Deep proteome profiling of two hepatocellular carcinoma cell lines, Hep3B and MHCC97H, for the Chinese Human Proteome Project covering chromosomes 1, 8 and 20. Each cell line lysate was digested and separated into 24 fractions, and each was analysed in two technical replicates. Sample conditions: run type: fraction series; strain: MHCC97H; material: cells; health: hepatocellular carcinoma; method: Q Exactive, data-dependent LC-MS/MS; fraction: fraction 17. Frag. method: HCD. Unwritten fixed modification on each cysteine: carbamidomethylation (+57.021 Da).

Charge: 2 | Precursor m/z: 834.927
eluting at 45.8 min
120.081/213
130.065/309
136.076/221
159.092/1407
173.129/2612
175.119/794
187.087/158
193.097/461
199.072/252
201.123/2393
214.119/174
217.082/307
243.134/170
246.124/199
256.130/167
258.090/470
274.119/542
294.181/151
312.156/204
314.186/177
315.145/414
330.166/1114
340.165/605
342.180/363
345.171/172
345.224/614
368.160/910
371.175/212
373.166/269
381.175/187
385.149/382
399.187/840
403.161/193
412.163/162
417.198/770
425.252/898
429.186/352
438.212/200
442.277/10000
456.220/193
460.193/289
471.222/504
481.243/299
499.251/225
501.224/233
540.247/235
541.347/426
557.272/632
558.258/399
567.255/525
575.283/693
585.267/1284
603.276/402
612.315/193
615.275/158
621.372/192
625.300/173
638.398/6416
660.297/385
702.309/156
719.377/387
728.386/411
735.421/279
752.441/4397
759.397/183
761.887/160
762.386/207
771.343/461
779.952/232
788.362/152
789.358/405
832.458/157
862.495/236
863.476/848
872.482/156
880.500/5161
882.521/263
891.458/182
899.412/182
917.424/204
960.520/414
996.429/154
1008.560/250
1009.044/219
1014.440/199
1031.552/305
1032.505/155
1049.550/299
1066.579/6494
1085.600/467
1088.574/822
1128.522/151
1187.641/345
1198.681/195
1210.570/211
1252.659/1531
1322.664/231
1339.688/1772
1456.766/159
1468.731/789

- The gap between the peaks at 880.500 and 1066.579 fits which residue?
  The step is 186.079; tryptophan (W) has residue mass 186.079 and matches it.

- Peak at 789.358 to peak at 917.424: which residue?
  The difference is 128.066, which corresponds to glutamine (Q), residue mass 128.059.

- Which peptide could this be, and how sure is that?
  * SLESWWQNPVPGLR, confident, 99%

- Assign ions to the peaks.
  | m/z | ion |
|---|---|
| 175.119 | y1 |
| 345.224 | y3 |
| 442.277 | y4 |
| 541.347 | y5 |
| 638.398 | y6 |
| 752.441 | y7 |
| 880.500 | y8 |
| 1066.579 | y9 |
| 1252.659 | y10 |
| 1339.688 | y11 |
| 1468.731 | y12 |
| 201.123 | b2 |
| 330.166 | b3 |
| 417.198 | b4 |
| 603.276 | b5 |
| 789.358 | b6 |
| 917.424 | b7 |
| 425.252 | y4-17 |
| 621.372 | y6-17 |
| 735.421 | y7-17 |
| 863.476 | y8-17 |
| 1049.550 | y9-17 |
| 1322.664 | y11-17 |
| 312.156 | b3-18 |
| 399.187 | b4-18 |
| 585.267 | b5-18 |
| 771.343 | b6-18 |
| 899.412 | b7-18 |
| 1014.440 | b8-17 |
| 173.129 | a2 |
| 575.283 | a5 |
| 199.072 | internal ES-18 |
| 217.082 | internal ES |
| 243.134 | internal LE |
| 246.124 | internal SW-28 |
| 274.119 | internal SW |
| 294.181 | internal PVP |
| 315.145 | internal WQ |
| 345.171 | internal WW-28 |
| 373.166 | internal WW |
| 385.149 | internal ESW-18 |
| 403.161 | internal ESW |
| 429.186 | internal WQN |
| 501.224 | internal WWQ |
| 159.092 | immonium W |

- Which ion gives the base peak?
  m/z 442.277 is labelled y4, which refers to the last 4 residues (PGLR), charge 1+.

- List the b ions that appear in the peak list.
  b2, b3, b4, b5, b6 and b7.